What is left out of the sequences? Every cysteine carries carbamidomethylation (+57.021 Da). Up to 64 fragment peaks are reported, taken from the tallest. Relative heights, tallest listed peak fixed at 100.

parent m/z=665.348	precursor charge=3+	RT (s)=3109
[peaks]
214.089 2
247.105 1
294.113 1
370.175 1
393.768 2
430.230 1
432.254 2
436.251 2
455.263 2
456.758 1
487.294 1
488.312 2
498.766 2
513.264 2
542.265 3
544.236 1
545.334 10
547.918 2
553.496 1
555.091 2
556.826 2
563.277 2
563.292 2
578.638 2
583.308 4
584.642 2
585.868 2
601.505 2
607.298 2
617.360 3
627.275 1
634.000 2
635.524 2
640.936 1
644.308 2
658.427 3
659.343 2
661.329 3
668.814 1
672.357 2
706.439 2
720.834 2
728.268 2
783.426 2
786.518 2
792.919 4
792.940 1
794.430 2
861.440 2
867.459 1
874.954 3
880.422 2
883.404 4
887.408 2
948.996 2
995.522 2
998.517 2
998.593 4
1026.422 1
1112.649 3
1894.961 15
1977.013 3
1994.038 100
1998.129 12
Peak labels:
* 432.25 = y4
* 545.33 = y5 +I
* 658.43 = y6 +L
* 786.52 = y7 +K
* 393.77 = y7^2
* 998.59 = y9 +PD
* 1112.65 = y10 +N
* 556.83 = y10^2
* 792.92 = y14^2
* 1894.96 = y16 +FY
* 668.81 = b11^2
* 659.34 = prec-H2O^3
* 1994.04 = prec
Proposed sequence: VFYDKNDNPDKLIGTVR
Match probability: 0.99
Alternative assignments: none
Modifications: none
Elemental formula: C89H140N24O28
Calculated mass: 1993.0269 Da
Explained intensity: 57%
Bonds covered: 8 of 16
Protein's organism: Flavobacterium johnsoniae
Observed mass: 1993.022 Da
Order taken from the database: F2-Y3, D4-D7, P9-D10, G14-R17

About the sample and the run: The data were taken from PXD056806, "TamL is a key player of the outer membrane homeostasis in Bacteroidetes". The sample was obtained from Flavobacterium johnsoniae. Conditions of this sample: medium: CYE medium. Protease: trypsin. Note that the instrument was timsTOF Pro.